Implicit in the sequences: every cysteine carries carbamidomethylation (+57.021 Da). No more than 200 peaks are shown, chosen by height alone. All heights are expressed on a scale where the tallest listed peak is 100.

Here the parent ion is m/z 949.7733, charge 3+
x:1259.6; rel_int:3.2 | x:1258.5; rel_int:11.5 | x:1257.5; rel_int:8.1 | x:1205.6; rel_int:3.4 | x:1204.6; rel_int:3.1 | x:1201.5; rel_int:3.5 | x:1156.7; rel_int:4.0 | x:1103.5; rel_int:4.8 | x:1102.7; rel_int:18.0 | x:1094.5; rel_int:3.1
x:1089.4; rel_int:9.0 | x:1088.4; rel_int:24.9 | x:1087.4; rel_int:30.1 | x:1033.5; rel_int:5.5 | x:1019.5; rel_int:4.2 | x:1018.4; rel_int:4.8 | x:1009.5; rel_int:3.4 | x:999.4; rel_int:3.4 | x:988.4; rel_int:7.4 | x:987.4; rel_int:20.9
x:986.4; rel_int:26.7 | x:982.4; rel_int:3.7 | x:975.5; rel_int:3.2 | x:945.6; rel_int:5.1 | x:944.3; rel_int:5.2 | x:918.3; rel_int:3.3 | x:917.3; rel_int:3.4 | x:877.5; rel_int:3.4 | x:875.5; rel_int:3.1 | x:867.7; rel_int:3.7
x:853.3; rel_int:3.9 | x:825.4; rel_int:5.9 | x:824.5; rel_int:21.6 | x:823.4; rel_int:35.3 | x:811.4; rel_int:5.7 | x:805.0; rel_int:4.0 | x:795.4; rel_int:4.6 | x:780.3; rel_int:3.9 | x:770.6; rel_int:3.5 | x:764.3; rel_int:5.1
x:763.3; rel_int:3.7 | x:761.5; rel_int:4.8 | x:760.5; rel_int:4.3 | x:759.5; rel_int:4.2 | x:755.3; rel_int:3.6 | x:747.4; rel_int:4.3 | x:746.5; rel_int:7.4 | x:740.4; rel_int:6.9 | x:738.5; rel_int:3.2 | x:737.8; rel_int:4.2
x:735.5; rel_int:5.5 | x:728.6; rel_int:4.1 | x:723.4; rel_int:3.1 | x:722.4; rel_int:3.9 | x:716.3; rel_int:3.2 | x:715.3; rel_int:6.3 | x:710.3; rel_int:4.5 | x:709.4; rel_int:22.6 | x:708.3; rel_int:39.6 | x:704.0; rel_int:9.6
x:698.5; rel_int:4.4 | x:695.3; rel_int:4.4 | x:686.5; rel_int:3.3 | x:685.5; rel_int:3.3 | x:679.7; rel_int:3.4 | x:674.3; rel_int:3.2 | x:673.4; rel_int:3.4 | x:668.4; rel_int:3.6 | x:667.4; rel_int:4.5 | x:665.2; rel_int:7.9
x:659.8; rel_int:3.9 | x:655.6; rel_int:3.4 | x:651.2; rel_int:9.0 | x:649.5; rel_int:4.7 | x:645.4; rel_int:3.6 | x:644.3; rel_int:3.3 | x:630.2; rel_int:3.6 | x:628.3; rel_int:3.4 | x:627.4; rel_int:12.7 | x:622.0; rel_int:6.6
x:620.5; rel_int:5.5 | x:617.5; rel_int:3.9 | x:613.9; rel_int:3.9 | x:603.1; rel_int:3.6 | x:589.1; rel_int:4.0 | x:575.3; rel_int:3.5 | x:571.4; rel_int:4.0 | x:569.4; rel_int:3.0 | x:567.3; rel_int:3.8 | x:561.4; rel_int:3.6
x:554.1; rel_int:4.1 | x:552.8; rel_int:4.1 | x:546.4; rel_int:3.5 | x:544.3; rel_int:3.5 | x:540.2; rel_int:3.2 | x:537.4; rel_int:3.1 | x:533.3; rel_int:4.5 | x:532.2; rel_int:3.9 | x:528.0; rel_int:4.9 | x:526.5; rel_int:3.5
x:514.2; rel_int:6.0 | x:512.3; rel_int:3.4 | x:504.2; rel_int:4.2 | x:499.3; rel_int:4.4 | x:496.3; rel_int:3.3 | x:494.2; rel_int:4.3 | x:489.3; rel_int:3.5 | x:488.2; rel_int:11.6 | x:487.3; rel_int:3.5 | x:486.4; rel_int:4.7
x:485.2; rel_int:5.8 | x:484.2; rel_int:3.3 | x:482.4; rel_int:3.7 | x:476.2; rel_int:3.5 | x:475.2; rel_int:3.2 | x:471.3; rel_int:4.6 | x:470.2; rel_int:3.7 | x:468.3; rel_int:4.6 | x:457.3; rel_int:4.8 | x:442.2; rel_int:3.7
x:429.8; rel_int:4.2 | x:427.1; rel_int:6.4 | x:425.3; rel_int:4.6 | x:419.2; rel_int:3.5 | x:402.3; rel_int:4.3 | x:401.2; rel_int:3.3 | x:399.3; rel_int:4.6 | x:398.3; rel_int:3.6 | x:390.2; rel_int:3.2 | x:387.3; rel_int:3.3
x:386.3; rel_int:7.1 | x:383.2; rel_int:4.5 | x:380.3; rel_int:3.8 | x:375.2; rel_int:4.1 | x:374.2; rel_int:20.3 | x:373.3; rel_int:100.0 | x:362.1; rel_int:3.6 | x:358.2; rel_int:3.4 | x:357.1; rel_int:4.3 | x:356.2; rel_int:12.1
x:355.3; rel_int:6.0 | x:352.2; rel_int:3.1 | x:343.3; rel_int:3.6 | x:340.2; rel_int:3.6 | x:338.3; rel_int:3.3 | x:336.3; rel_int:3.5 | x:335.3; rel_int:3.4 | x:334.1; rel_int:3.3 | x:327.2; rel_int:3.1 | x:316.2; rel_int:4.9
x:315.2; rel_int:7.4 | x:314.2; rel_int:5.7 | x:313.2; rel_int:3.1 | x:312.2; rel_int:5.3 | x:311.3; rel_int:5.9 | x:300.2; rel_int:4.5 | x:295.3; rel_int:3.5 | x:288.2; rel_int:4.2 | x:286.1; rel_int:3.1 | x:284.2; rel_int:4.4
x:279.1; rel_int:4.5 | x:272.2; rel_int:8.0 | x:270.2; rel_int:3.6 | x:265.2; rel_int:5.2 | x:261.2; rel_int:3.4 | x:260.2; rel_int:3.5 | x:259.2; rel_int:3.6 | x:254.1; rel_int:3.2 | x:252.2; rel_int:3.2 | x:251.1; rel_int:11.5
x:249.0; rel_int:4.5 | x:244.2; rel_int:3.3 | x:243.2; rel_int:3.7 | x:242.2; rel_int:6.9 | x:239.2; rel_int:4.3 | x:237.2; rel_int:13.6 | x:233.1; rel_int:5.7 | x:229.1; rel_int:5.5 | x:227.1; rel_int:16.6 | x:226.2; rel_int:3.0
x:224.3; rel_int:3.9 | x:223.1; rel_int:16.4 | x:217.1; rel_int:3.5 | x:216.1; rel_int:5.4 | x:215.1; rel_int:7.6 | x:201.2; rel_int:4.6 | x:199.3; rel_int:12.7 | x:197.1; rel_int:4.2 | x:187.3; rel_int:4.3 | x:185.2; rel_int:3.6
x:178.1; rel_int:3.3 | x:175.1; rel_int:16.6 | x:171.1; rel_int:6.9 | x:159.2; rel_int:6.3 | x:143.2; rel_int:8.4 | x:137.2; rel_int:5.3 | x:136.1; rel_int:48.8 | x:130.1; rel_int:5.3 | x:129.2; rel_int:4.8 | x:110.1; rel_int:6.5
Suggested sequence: YSSSELIHTWSDLAGLTYDGYDPTR
Chance of being right: 99%
Formula: C127H183N31O44 | Precursor mass error: -1.9 ppm | Cleavages seen: 13 of 24 | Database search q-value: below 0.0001 | Observed mass: 2846.298 Da | Order taken from the database: Y1-S2, S3-L6, I7-W10, S11-D12, L13-A14, G15-L16, P23-T24
Assigned peaks: 110.1 imm(H), 136.1 imm(Y), 159.2 imm(W), 175.1 y1, 223.1 a2, 251.1 b2, 356.2 y3-NH3, 373.3 y3, 374.2 y3 isotope, 488.2 y4, 489.3 y4 isotope, 651.2 y5, 667.4 b6, 704.0 b12++, 708.3 y6, 709.4 y6 isotope, 823.4 y7, 986.4 y8, 987.4 y8 isotope, 1087.4 y9, 1088.4 y9 isotope, 1204.6 b10, 1257.5 y11

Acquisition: Sample details: organism: Salmonella enterica serovar Typhimurium; material: cells; medium: M9CA medium with glucose. Digestion was done with trypsin. The peptides were measured on Orbitrap Fusion Lumos. MS2 resolution: low (0.5 m/z tolerance).